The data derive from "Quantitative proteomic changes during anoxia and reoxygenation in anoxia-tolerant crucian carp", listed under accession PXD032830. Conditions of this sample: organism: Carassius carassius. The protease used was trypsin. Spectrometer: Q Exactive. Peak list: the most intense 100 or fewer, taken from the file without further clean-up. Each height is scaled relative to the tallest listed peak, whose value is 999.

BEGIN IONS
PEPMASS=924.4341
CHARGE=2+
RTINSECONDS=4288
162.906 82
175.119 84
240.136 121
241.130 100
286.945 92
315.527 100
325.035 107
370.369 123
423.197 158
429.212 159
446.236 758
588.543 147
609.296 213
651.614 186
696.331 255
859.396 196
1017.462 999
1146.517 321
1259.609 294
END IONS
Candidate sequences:
1) SSVGGAIMQSAYSYPSSR	90%
Modifications: none
Formula: C78H122N22O28S
Monoisotopic mass: 1846.8520 Da
Intensity explained: 59%
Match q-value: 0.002
Residues whose order the peaks leave open: S1-Q9, S10-A11, P15-S17
Annotated peaks:
- y1+, 175.119
- y4-NH3+, 429.212
- y4+, 446.236
- y5+, 609.296
- y6+, 696.331
- y7+, 859.396
- y9+, 1017.462